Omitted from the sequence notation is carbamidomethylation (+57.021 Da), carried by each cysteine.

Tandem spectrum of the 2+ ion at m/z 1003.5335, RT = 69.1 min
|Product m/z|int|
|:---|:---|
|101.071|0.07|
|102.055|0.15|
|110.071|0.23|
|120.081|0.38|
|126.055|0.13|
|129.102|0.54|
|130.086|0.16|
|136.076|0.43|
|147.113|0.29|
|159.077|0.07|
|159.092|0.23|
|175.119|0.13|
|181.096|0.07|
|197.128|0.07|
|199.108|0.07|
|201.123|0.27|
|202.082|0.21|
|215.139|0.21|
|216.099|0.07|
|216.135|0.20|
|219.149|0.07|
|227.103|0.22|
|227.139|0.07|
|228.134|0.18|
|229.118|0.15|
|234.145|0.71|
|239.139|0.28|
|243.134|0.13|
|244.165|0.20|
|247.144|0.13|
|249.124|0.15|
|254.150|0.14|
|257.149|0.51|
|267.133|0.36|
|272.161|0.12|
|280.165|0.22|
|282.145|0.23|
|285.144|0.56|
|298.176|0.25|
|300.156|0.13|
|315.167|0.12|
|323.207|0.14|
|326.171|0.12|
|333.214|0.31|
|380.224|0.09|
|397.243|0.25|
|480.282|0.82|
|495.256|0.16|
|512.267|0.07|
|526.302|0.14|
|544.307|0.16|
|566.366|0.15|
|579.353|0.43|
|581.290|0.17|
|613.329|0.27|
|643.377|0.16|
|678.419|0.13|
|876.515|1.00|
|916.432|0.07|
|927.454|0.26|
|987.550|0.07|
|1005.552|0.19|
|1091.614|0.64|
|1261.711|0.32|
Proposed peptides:
* ELLNSMNISQPTVVFVSK | 99%
Modified residues: none
Monoisotopic mass: 2005.0554 Da
Error: -1.5 ppm
Share of listed intensity explained: 48%
Bond coverage: 9 of 17
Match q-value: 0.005
Observed mass: 2005.052 Da
Order not shown by the fragments: E1-L2, L3-I8, S9-Q10, P11-T12
Fragment matches: y1 (147.11), y2 (234.15), y3 (333.21), y4 (480.28), y5 (579.35), y6 (678.42), y8 (876.52), y10 (1091.61), b2 (243.13), y1-H2O (129.10), y1-NH3 (130.09), y2-H2O (216.14), y9-NH3 (987.55), a1 (102.06), a2 (215.14), internal PTV-H2O (280.17), internal PTV (298.18), internal LNS (315.17), internal PTVV (397.24), internal PTVVFV (643.38), immonium Q (101.07), immonium F (120.08)

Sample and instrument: Proteins were digested with trypsin. Precursors were fragmented using HCD; instrument: Q Exactive.